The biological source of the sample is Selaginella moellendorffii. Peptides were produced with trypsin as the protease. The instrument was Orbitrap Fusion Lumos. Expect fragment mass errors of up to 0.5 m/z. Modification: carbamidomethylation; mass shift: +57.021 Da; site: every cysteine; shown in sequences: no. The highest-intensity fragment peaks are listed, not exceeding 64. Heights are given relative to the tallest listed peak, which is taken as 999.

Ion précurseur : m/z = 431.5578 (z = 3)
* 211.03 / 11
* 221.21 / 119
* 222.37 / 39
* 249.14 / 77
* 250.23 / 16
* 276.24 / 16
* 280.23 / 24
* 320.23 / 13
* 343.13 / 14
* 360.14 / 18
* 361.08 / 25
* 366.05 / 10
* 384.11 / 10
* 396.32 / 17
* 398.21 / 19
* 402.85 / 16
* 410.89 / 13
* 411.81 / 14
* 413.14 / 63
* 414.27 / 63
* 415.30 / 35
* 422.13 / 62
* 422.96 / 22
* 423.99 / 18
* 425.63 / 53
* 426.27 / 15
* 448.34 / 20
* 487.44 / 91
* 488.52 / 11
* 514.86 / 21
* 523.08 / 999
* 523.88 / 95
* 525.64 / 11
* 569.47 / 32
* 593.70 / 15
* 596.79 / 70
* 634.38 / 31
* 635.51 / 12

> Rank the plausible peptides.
{"TFALEGDDLRR": 0.99}

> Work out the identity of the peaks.
280.23 = y4++, 487.44 = y8++, 523.08 = y9++, 249.14 = b2, 221.21 = a2

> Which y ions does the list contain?
y4, y8 and y9.

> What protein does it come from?
PsbP C-terminal domain-containing protein (SELMODRAFT_47401, D8S758), residues 159 to 169.